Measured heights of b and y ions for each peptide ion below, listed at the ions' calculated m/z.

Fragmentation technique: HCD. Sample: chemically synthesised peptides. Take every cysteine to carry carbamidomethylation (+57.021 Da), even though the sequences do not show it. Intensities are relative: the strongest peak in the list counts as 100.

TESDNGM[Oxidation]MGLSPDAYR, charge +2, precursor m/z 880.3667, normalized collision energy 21
m/z 175.1190, i 15.0, label y1
m/z 231.0975, i 14.0, label b2
m/z 318.1296, i 6.0, label b3
m/z 338.1823, i 14.0, label y2
m/z 409.2194, i 15.0, label y3
m/z 433.1565, i 7.0, label b4
m/z 547.1995, i 6.0, label b5
m/z 604.2209, i 3.0, label b6
m/z 621.2991, i 92.0, label y5
m/z 664.2921, i 5.0, label y12^2
m/z 708.3311, i 100.0, label y6
m/z 721.8056, i 4.0, label y13^2
m/z 751.2563, i 11.0, label b7
m/z 765.3216, i 42.0, label y14^2
m/z 821.4152, i 11.0, label y7
m/z 829.8429, i 4.0, label y15^2
m/z 878.4366, i 51.0, label y8
m/z 882.2968, i 11.0, label b8
m/z 939.3182, i 3.0, label b9
m/z 1009.4772, i 33.0, label y9
m/z 1052.4023, i 25.0, label b10
m/z 1139.4343, i 21.0, label b11
m/z 1156.5126, i 6.0, label y10
m/z 1213.5341, i 19.0, label y11
m/z 1327.5769, i 10.0, label y12
m/z 1422.5511, i 4.0, label b14
m/z 1442.6039, i 3.0, label y13
m/z 1529.6359, i 8.0, label y14

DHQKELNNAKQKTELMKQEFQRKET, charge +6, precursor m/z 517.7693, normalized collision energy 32
m/z 120.0655, i 34.5, label y1
m/z 253.0931, i 100.0, label b2
m/z 255.1270, i 1.8, label b4^2
m/z 319.6483, i 18.2, label b5^2
m/z 331.1850, i 3.6, label y5^2
m/z 376.1903, i 10.9, label b6^2
m/z 377.2031, i 5.5, label y3
m/z 381.1517, i 20.0, label b3
m/z 398.5473, i 5.5, label y9^3
m/z 404.7192, i 18.2, label y6^2
m/z 433.2118, i 5.5, label b7^2
m/z 436.2215, i 3.6, label b11^3
m/z 442.2274, i 7.3, label y10^3
m/z 469.2405, i 12.7, label y7^2
m/z 478.9198, i 10.9, label b12^3
m/z 479.9221, i 14.6, label y11^3
m/z 490.2332, i 9.1, label b8^2
m/z 512.6024, i 18.2, label b13^3
m/z 522.9363, i 3.6, label y12^3
m/z 525.7518, i 9.1, label b9^2
m/z 533.2698, i 23.6, label y8^2
m/z 555.6165, i 7.3, label b14^3
m/z 556.6189, i 7.3, label y13^3
m/z 589.7993, i 3.6, label b10^2
m/z 593.3112, i 9.1, label b15^3
m/z 597.3173, i 38.2, label y9^2
m/z 599.3172, i 9.1, label y14^3
m/z 636.9914, i 9.1, label b16^3
m/z 638.2892, i 3.6, label b5
m/z 642.0034, i 1.8, label y15^3
m/z 653.8286, i 3.6, label b11^2
m/z 661.3628, i 5.5, label y5
m/z 662.8375, i 14.6, label y10^2
m/z 684.7017, i 3.6, label y16^3
m/z 708.3807, i 3.6, label y17^3
m/z 719.3796, i 7.3, label y11^2
m/z 746.3951, i 3.6, label y18^3
m/z 751.3734, i 1.8, label b6
m/z 783.9009, i 7.3, label y12^2
m/z 784.4094, i 9.1, label y19^3
m/z 808.4312, i 5.5, label y6
m/z 834.4247, i 7.3, label y13^2
m/z 898.4722, i 1.8, label y14^2
m/z 937.4738, i 5.5, label y7

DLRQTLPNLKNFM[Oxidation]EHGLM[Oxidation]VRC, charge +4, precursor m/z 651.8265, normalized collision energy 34
m/z 179.0485, i 100.0, label y1
m/z 229.1183, i 13.0, label b2
m/z 307.6665, i 11.0, label b5^2
m/z 335.1496, i 5.0, label y2
m/z 364.2085, i 2.0, label b6^2
m/z 385.2194, i 5.0, label b3
m/z 412.7349, i 4.0, label b7^2
m/z 434.2180, i 6.0, label y3
m/z 444.7126, i 7.0, label y7^2
m/z 469.7563, i 2.0, label b8^2
m/z 513.2780, i 6.0, label b4
m/z 518.5722, i 2.0, label y12^3
m/z 556.2669, i 1.0, label y13^3
m/z 581.2534, i 5.0, label y4
m/z 582.7516, i 2.0, label y9^2
m/z 614.3256, i 36.0, label b5
m/z 626.6321, i 6.0, label y15^3
m/z 637.6562, i 2.0, label b16^3
m/z 647.3673, i 3.0, label b11^2
m/z 656.2858, i 3.0, label y10^2
m/z 694.3375, i 3.0, label y5
m/z 713.3073, i 8.0, label y11^2
m/z 727.4097, i 36.0, label b6
m/z 751.3589, i 13.0, label y6
m/z 777.3547, i 8.0, label y12^2
m/z 833.8967, i 3.0, label y13^2
m/z 938.5054, i 12.0, label b8
m/z 1051.5895, i 5.0, label b9

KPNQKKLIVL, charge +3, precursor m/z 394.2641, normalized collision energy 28
m/z 132.1019, i 100.0, label y1
m/z 226.1550, i 7.8, label b2
m/z 231.1703, i 17.8, label y2
m/z 340.1979, i 2.2, label b3
m/z 362.7269, i 7.8, label b6^2
m/z 419.2689, i 25.6, label b7^2
m/z 475.8109, i 76.7, label b8^2
m/z 478.3186, i 2.2, label y8^2
m/z 525.3452, i 88.9, label b9^2
m/z 526.8450, i 27.8, label y9^2
m/z 585.4334, i 2.2, label y5
m/z 596.3515, i 7.8, label b5
m/z 724.4464, i 5.6, label b6
m/z 837.5305, i 5.6, label b7
m/z 950.6146, i 2.2, label b8

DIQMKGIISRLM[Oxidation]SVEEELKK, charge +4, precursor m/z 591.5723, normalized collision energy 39
m/z 147.1128, i 100.0, label y1
m/z 229.1183, i 87.0, label b2
m/z 275.2078, i 67.0, label y2
m/z 357.1768, i 66.0, label b3
m/z 370.1900, i 14.0, label y9^3
m/z 388.2918, i 29.0, label y3
m/z 488.2173, i 9.0, label b4
m/z 517.3344, i 23.0, label y4
m/z 573.3040, i 5.0, label b15^3
m/z 626.0239, i 7.0, label y16^3
m/z 628.3632, i 17.0, label b11^2
m/z 646.3770, i 37.0, label y5
m/z 673.3338, i 30.0, label b6
m/z 689.3740, i 6.0, label y11^2
m/z 701.8809, i 23.0, label b12^2
m/z 712.3903, i 8.0, label y18^3
m/z 732.8900, i 30.0, label y12^2
m/z 745.3969, i 20.0, label b13^2
m/z 775.4196, i 49.0, label y6
m/z 786.4178, i 17.0, label b7
m/z 789.4320, i 36.0, label y13^2
m/z 874.4880, i 49.0, label y7
m/z 938.5322, i 13.0, label y16^2

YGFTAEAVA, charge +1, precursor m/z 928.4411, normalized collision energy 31
m/z 221.0921, i 42.4, label b2
m/z 368.1605, i 67.0, label b3
m/z 469.2082, i 74.1, label b4
m/z 540.2453, i 74.1, label b5
m/z 669.2878, i 57.7, label b6
m/z 740.3250, i 100.0, label b7